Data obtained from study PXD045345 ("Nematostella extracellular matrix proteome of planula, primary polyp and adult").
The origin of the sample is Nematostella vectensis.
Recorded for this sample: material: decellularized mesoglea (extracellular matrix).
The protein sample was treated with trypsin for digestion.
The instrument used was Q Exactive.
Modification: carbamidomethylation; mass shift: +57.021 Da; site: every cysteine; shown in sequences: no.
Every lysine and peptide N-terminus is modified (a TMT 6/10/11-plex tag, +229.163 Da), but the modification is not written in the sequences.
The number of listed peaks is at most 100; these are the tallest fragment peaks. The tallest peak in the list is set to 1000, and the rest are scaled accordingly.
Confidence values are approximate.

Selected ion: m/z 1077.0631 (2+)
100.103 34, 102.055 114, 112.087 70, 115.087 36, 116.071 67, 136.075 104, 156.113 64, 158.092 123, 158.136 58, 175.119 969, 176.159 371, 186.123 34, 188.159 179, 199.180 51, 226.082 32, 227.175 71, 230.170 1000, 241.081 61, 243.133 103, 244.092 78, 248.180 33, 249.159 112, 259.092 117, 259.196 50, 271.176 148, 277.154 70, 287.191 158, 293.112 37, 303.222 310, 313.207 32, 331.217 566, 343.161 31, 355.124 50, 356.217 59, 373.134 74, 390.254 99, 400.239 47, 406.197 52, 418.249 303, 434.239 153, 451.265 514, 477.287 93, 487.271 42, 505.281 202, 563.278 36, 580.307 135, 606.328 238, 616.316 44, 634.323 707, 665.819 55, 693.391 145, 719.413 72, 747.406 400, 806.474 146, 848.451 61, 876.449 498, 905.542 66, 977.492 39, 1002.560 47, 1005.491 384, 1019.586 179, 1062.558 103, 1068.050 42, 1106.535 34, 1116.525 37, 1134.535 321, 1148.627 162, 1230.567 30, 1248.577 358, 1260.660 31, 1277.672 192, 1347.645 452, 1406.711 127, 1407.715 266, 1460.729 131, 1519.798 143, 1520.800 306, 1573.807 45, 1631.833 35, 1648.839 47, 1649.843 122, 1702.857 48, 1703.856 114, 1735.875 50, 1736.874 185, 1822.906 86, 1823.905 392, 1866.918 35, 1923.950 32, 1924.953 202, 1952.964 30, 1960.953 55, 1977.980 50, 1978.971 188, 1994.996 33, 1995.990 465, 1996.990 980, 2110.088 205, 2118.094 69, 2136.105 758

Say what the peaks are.
175.119 -> y1 +R; 451.265 -> y3 +YL; 580.307 -> y4 +E; 693.391 -> y5 +L; 806.474 -> y6 +L; 905.542 -> y7 +V; 1019.586 -> y8 +N; 1148.627 -> y9 +E; 1277.672 -> y10 +E; 1406.711 -> y11 +E; 1519.798 -> y12 +L; 1648.839 -> y13 +E; 1735.875 -> y14 +S; 1822.906 -> y15 +S; 331.217 -> b1 +T; 418.249 -> b2 +S; 505.281 -> b3 +S; 634.323 -> b4 +E; 747.406 -> b5 +L; 876.449 -> b6 +E; 1005.491 -> b7 +E; 1134.535 -> b8 +E; 1248.577 -> b9 +N; 1347.645 -> b10 +V; 1460.729 -> b11 +L; 1573.807 -> b12 +L; 1702.857 -> b13 +E; 158.092 -> y1-NH3; 271.176 -> y2-NH3; 434.239 -> y3-NH3; 563.278 -> y4-NH3; 1002.560 -> y8-NH3; 400.239 -> b2-H2O; 487.271 -> b3-H2O; 616.316 -> b4-H2O; 1116.525 -> b8-H2O; 1230.567 -> b9-H2O; 303.222 -> a1; 390.254 -> a2; 477.287 -> a3; 606.328 -> a4; 719.413 -> a5; 848.451 -> a6; 977.492 -> a7; 1106.535 -> a8; 1068.050 -> p-H2O++; 199.180 -> internal-LL-CO; 226.082 -> internal-EN-H2O; 227.175 -> internal-LL; 241.081 -> internal-EE-H2O; 243.133 -> internal-EL; 244.092 -> internal-EN; 249.159 -> internal-YL-CO; 259.092 -> internal-EE; 277.154 -> internal-YL; 293.112 -> internal-EY; 343.161 -> internal-ENV; 355.124 -> internal-EEN-H2O; 356.217 -> internal-LLE; 373.134 -> internal-EEN; 406.197 -> internal-LEY; 102.055 -> Imm-E; 112.087 -> Imm-R-NH3; 136.075 -> Imm-Y; 230.170 -> whole tag

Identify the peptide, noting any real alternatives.
TSSELEEENVLLEYLR, 99%

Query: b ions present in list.
b1, b2, b3, b4, b5, b6, b7, b8, b9, b10, b11, b12 and b13.